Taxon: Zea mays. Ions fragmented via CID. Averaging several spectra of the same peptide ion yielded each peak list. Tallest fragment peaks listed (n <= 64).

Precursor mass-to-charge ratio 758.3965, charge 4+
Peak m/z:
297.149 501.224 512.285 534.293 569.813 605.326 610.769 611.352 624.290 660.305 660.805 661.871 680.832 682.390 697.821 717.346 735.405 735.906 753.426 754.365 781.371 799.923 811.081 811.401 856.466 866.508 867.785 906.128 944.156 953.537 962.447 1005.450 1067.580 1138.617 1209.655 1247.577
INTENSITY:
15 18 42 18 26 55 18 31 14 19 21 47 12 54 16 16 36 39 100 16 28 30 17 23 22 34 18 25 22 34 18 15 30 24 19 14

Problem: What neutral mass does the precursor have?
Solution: 3029.557 Da, the result of (m/z minus 1.00728) times 4.

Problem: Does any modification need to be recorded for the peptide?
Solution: No, there is none to report.

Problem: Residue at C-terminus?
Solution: Arginine (R).

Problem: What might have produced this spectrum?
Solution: NSIDAVSDRDFVLEFLAANSIAAVHLSR
Estimated confidence: secure, 99%
Alternatives: none

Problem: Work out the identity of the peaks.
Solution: 297.15 b3-18, 501.22 b5, 512.29 y4, 534.29 y10^2, 569.81 y11^2, 605.33 y12^2, 610.77 b11^2, 611.35 y5, 660.31 b12^2, 660.81 b12^2 isotope, 661.87 y13^2, 682.39 y6, 735.41 y14^2, 735.91 y14^2 isotope, 753.43 y7, 781.37 b14^2, 799.92 y15^2, 811.08 y22^3, 856.47 y16^2, 866.51 y8, 867.79 y24^3, 906.13 y25^3, 953.54 y9, 1067.58 y10, 1138.62 y11, 1209.66 y12

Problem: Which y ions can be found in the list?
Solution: y4, y5, y6, y7, y8, y9, y10, y11, y12, y13, y14, y15, y16, y22, y24 and y25.

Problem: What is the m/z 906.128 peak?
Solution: The ion observed at m/z 906.128 is y25^3. It represents the last 25 residues (DAVSDRDFVLEFLAANSIAAVHLSR), charge 3+.

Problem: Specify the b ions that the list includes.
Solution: b5, b11, b12 and b14.